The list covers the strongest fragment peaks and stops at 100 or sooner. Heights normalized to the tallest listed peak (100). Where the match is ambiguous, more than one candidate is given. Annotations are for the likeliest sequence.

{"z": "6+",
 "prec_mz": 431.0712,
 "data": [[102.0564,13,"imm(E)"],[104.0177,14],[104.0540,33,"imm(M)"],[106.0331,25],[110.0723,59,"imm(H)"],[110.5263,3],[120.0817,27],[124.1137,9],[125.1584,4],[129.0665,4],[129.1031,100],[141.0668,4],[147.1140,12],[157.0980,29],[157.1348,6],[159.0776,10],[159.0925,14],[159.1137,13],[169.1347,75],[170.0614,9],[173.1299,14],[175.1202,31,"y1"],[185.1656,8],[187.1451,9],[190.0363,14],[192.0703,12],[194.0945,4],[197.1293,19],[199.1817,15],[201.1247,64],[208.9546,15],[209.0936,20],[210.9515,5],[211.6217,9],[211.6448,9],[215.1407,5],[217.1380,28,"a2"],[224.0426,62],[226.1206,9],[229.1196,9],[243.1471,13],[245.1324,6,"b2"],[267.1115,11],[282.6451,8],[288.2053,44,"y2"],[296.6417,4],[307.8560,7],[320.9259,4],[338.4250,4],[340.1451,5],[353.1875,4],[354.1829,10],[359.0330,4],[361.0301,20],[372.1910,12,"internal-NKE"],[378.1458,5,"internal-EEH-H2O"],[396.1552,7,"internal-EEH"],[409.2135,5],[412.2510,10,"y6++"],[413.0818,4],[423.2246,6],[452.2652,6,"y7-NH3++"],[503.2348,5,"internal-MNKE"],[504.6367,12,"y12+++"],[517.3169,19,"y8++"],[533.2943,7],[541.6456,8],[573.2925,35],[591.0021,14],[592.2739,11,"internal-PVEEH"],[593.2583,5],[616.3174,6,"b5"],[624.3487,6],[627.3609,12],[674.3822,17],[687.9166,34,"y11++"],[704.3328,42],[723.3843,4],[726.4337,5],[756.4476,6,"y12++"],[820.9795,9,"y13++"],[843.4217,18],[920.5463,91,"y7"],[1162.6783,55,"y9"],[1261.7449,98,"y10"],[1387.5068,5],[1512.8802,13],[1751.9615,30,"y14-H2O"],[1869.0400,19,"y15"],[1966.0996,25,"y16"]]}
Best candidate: LMNKEPVEEHIVELPHRIELR (confident)
PTMs: none; Elemental formula: C114H189N33O33S; Monoisotopic mass: 2580.3846 Da; Mass error: -0.4 ppm; Explained intensity: 41%; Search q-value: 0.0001; From protein: Catabolite control protein A (ccpA, P25144); Taxon: Bacillus subtilis

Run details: The sample comes from Bacillus subtilis subsp. subtilis str. 168. The sample: strain: 168. The digestion used trypsin. Mass spectrometer used: Q Exactive.